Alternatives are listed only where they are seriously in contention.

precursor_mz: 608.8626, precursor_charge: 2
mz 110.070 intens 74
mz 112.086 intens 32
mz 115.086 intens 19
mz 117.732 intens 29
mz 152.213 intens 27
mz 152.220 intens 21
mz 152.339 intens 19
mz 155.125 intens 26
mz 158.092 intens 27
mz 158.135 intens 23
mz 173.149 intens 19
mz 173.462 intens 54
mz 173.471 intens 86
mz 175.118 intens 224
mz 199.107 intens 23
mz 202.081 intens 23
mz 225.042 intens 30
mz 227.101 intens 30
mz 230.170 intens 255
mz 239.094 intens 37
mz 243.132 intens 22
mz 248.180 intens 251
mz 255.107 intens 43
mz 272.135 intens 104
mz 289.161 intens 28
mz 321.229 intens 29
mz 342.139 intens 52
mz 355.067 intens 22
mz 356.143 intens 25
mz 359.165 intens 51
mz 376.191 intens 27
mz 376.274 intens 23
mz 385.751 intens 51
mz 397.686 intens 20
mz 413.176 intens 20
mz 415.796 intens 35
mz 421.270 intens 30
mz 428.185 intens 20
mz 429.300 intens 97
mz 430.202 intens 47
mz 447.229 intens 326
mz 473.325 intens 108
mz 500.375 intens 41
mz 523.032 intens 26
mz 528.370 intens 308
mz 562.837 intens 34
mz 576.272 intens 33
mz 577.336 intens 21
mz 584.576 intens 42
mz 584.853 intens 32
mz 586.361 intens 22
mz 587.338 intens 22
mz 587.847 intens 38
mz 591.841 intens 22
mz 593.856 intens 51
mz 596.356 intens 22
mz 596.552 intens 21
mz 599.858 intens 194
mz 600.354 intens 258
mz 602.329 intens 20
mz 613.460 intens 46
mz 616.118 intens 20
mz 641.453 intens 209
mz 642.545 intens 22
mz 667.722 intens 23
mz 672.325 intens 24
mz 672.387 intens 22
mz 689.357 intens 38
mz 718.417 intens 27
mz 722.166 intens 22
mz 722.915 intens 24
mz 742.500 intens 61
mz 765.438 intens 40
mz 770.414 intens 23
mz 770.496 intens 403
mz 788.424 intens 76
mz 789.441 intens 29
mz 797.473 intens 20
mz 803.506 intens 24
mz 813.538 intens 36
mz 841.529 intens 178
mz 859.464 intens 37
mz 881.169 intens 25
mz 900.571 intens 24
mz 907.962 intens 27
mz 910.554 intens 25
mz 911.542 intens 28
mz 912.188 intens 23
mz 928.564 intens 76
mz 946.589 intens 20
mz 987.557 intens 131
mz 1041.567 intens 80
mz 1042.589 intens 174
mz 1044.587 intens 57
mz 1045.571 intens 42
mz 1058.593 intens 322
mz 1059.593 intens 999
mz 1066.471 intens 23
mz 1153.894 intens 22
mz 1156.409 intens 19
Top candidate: (tmt)-KAVIEASNR
Estimated probability: 85%
Alternative assignments: K(tmt)AVIEASNR (prob. 10%)
Same sequence; the site is what is uncertain.
Monoisotopic mass: 1215.7138 Da; Precursor mass error: -2.6 ppm; Source protein: Iron-sulfur cluster biogenesis chaperone, mitochondrial (CTHT_0033740, G0S5V3); Protein positions: 564-572; Organism: Chaetomium thermophilum; Observed mass: 1215.711 Da; Order taken from the database: none
Ion assignments (best match): {"b(5)+": 770.496, "y(4)+": 447.229, "b(3)+": 528.370, "precursor-NH3++": 600.354, "cleaved tag": 230.170, "y(1)+": 175.118, "b(4)+": 641.453, "precursor-H2O++": 599.858, "b(6)+": 841.529, "y(2)-NH3+": 272.135, "b(2)+": 429.300, "y(7)+": 788.424, "b(7)+": 928.564, "a(5)+": 742.500, "y(3)-NH3+": 359.165, "b(5)++": 385.751, "y(4)-NH3+": 430.202, "a(4)+": 613.460, "a(3)+": 500.375, "y(6)+": 689.357, "y(8)+": 859.464, "a(6)+": 813.538, "y(5)+": 576.272, "imm. R-NH3": 112.086, "b(6)++": 421.270, "b(4)++": 321.229, "b(7)-NH3+": 911.542, "y(2)+": 289.161, "y(1)-NH3+": 158.092, "y(3)+": 376.191, "b(7)-H2O+": 910.554, "y(6)-NH3+": 672.325, "a(7)+": 900.571, "internal SN": 202.081, "y(7)-H2O+": 770.414, "internal IE": 243.132}

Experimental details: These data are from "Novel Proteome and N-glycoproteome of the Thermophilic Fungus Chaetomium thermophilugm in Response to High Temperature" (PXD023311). The analysed material came from Thermochaetoides thermophila. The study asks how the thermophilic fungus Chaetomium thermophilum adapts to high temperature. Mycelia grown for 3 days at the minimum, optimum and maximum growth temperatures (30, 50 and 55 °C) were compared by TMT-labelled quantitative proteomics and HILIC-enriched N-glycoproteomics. The sample: strain: CGMCC 3.17990; material: mycelium; medium: CCM medium; time: 3 days growth; temperature: 30, 50 and 55 °C mixed in one TMT set; fraction: 17. The protease here was trypsin. Instrument used: Q Exactive Plus. Fragmentation used: HCD.